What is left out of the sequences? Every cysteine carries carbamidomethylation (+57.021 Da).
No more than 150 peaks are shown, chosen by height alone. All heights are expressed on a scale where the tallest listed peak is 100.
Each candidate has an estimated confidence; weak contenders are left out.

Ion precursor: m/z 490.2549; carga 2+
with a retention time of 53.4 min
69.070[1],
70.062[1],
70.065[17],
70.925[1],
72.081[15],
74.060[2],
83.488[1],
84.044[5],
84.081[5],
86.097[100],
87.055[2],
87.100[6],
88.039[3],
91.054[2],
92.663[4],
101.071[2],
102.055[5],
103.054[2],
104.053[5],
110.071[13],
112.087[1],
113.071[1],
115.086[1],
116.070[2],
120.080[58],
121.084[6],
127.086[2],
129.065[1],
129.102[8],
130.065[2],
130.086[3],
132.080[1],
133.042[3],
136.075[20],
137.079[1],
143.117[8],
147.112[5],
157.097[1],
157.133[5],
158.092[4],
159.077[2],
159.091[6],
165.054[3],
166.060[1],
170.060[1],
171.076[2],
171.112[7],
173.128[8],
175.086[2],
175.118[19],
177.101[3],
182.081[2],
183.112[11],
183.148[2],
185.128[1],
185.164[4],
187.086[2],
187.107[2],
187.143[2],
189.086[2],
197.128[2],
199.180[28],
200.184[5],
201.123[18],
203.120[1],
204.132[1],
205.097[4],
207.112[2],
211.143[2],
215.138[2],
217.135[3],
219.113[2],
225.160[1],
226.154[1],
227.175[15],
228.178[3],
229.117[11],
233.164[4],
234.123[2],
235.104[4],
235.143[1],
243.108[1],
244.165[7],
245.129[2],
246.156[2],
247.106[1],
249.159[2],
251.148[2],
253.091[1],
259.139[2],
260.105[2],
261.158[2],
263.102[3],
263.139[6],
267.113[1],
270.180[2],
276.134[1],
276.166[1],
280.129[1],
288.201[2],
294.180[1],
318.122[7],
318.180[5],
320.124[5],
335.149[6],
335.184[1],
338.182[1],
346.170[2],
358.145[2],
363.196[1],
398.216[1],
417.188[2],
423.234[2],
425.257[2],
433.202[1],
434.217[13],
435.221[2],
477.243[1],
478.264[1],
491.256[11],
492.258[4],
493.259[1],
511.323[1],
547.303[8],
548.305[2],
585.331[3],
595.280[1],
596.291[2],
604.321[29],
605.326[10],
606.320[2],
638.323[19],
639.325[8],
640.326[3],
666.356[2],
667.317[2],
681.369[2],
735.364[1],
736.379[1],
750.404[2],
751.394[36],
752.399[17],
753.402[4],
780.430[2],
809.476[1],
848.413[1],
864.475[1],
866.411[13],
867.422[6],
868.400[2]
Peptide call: LDFGLVCR
Confidence in the match: very high, 99%
Share of listed intensity explained: 54%
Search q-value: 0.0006
From protein: Mucin-5B (MUC5B, Q9HC84)
Organism: Homo sapiens
Order not shown by the fragments: none
Annotation: y1 = 175.118, y2 = 335.149, y3 = 434.217, y4 = 547.303, y5 = 604.321, y6 = 751.394, y7 = 866.411, b2 = 229.117, b4 = 433.202, y1-NH3 = 158.092, y2-NH3 = 318.122, y3-NH3 = 417.188, y7-H2O = 848.413, a2 = 201.123, int(GL-CO) = 143.117, int(GL) = 171.112, int(FG-CO) = 177.101, int(FG) = 205.097, int(VC) = 260.105, int(DF) = 263.102, int(GLV) = 270.180, int(FGL) = 318.180, int(DFG) = 320.124, immonium V = 72.081, immonium L/I = 86.097, immonium D = 88.039, immonium R-NH3 = 112.087, immonium F = 120.080, immonium C(cam) = 133.042, immonium L/I isotope = 87.100, immonium F isotope = 121.084, y3 isotope = 435.221, y4 isotope = 548.305, y5 isotope = 605.326, y6 isotope = 752.399, y6 2nd isotope = 753.402, y7 isotope = 867.422

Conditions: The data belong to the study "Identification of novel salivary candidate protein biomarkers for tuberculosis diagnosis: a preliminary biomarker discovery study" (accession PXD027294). The sample under study is from Homo sapiens. Conditions of this sample: material: saliva. Proteins were cut into peptides with trypsin. The mass spectrometer used was Q Exactive, with HCD as the fragmentation method.